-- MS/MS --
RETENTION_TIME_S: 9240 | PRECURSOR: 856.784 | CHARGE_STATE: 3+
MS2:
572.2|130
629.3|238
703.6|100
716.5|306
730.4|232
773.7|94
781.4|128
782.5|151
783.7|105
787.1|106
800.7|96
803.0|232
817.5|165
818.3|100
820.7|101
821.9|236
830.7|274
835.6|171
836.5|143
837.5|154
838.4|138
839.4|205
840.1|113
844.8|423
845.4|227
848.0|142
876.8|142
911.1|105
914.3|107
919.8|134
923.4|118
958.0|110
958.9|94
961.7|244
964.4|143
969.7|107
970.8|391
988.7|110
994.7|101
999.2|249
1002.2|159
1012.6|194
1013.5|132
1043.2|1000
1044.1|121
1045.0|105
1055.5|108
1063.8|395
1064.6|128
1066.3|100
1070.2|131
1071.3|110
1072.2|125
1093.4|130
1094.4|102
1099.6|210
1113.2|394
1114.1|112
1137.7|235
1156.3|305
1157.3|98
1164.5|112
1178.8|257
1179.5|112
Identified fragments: 572.2 (y5), 629.3 (y6 +G), 730.4 (y7 +T), 817.5 (y8 +S), 964.4 (y9 +F), 1164.5 (y11 +AE), 716.5 (y14²⁺ +PAV), 837.5 (y16²⁺ +EI), 782.5 (b8), 1137.7 (b11 +LEI), 803.0 (b16²⁺), 876.8 (b17²⁺ +F), 970.8 (b19²⁺ +ST), 999.2 (b20²⁺ +G), 1063.8 (b21²⁺ +E), 1113.2 (b22²⁺ +V), 1178.8 (b23²⁺ +M), 818.3 (y8+i)
First choice: TLASKPALLEIPAVAEFSTGEVMGH, 0.99
Elemental formula: C115H186N28O36S | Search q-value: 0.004 | Observed mass: 2567.330 Da | Cleavage: one end was not made by the enzyme

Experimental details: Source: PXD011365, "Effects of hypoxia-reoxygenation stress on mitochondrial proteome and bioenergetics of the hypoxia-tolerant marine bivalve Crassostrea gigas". Sampled organism(s): Magallana gigas. The proteins had been digested by trypsin. Dissociation method: CID. Low-resolution MS/MS; allow 0.5 m/z on fragment masses.